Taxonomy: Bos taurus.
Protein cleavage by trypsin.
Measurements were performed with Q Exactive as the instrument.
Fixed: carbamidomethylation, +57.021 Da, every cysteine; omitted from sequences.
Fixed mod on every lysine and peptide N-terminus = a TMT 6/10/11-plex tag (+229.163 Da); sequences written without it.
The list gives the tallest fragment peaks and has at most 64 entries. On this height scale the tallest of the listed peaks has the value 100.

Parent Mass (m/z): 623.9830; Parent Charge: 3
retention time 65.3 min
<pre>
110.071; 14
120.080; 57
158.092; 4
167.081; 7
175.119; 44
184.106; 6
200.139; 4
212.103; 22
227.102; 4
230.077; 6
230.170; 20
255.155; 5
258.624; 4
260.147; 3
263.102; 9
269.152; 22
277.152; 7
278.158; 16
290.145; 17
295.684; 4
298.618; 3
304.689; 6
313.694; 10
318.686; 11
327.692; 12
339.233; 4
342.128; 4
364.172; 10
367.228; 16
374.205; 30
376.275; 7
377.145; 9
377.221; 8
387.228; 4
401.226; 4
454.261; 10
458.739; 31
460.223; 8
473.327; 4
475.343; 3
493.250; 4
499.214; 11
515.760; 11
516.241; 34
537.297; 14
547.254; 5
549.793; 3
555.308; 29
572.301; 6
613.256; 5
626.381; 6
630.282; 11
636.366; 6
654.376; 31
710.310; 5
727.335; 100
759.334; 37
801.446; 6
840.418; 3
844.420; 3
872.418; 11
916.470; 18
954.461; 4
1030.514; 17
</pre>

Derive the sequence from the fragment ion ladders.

The precursor ion (m/z 623.9830, charge 3+) has a neutral mass of 1868.927 Da.

Stepping through the y ions from the C-terminus, beginning from water plus a proton (19.018):
y1 175.119: +156.101 = R
y2 290.145: +115.026 = D
y4 516.241: +226.096 = a mass that would fit E + P
y5 630.282: +114.041 = N
y6 727.335: +97.053 = P
y7 840.418: +113.083 = L/I
y8 954.461: +114.043 = N
MH+ - last y ion: 915.47 = an unread stretch

b series, N-terminal end first, starting from the mass of a proton (1.007):
b1 367.228: +366.221 = H with the terminal +229.16
b2 454.261: +87.033 = S
b3 555.308: +101.047 = T
b4 654.376: +99.068 = V
b5 801.446: +147.070 = F
b6 916.470: +115.024 = D
b7 1030.514: +114.044 = N

The steps fix HSTVFDNLPN(226.096 Da)DR, where a mass stands for residues that they leave open. L = Leu or Ile.

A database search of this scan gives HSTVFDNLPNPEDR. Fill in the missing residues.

PE accounts for the 226.096 gap (calc. 226.095).
Total: 1868.922 Da calculated, 1868.927 Da from the precursor.

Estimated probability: 99%
Matched peaks: imm. H at 110.071; imm. F at 120.080; y1-NH3 at 158.092; y1 at 175.119; int PN-CO at 184.106; int PN at 212.103; int PE at 227.102; int DN at 230.077; whole tag at 230.170; y4++ at 258.624; int FD at 263.102; b3-H2O++ at 269.152; b3++ at 278.158; y2 at 290.145; b4-H2O++ at 318.686; b4++ at 327.692; a1 at 339.233; int PED at 342.128; y6++ at 364.172; b1 at 367.228; int FDN at 377.145; b5++ at 401.226; b2 at 454.261; b6++ at 458.739; y4-NH3 at 499.214; b7++ at 515.760; y4 at 516.241; b3-H2O at 537.297; b3 at 555.308; b8++ at 572.301; y5-NH3 at 613.256; a4 at 626.381; y5 at 630.282; b4-H2O at 636.366; b4 at 654.376; y6-NH3 at 710.310; y6 at 727.335; b5 at 801.446; y7 at 840.418; b6 at 916.470; y8 at 954.461; b7 at 1030.514